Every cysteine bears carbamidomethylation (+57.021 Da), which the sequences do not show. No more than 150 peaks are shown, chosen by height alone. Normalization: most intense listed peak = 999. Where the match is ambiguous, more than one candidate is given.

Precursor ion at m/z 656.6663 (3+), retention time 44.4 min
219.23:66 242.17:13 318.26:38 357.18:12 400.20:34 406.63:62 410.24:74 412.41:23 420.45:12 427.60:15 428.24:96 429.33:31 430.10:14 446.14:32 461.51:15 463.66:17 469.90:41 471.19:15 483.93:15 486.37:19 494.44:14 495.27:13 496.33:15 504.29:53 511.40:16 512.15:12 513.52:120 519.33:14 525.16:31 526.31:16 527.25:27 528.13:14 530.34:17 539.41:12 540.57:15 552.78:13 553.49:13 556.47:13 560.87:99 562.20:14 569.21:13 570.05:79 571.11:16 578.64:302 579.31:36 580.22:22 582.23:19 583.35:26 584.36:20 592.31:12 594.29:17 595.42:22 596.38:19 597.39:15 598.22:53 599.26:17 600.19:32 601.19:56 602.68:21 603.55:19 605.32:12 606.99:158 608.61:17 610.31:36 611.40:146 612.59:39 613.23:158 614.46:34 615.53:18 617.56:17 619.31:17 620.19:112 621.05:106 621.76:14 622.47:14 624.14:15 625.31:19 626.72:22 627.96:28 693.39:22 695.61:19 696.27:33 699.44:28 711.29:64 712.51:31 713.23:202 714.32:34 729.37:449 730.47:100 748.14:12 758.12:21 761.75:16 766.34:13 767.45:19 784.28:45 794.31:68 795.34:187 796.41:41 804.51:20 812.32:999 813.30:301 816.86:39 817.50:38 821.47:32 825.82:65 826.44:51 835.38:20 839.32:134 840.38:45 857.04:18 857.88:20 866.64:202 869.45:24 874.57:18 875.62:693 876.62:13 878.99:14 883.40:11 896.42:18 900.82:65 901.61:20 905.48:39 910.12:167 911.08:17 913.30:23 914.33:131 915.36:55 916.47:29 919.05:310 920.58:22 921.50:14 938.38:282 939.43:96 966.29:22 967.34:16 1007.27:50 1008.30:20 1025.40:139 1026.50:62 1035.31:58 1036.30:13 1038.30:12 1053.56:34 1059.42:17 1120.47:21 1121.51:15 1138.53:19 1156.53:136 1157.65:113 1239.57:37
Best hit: IVNGEEAVPGSWPWQVSL
Assignment confidence: 99%
Other candidates: none in contention
Modifications: none; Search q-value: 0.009; Taxon: Bos taurus; Order not fixed by the main ion series: I1-A7, P9-S11, P13-Q15
Fragment ions: 219.23 y2, 318.26 y3, 428.24 y4-H2O, 429.33 y4-H2O+i, 611.40 b12-H2O²⁺, 620.19 b12²⁺, 696.27 b7-NH3, 713.23 b7, 714.32 b7+i, 729.37 y6, 730.47 y6+i, 795.34 b8-NH3, 796.41 b8-NH3+i, 812.32 b8, 813.30 b8+i, 866.64 b16-H2O²⁺, 875.62 b16²⁺, 910.12 b17-H2O²⁺, 919.05 b17²⁺, 1053.56 b11, 1156.53 y10, 1157.65 y10+i, 1239.57 b12

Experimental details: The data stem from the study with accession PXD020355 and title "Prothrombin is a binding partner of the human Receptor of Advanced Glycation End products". Species: Homo sapiens. Sample conditions: material: plasma; extract: pull-down eluate, SDS-PAGE gel band, trypsin and chymotrypsin in-gel digest; fraction: gel spot 38. The protein sample was treated with chymotrypsin for digestion. The instrument was LTQ Orbitrap, and the fragmentation method was CID. The fragment scans are low resolution (about ±0.5 m/z).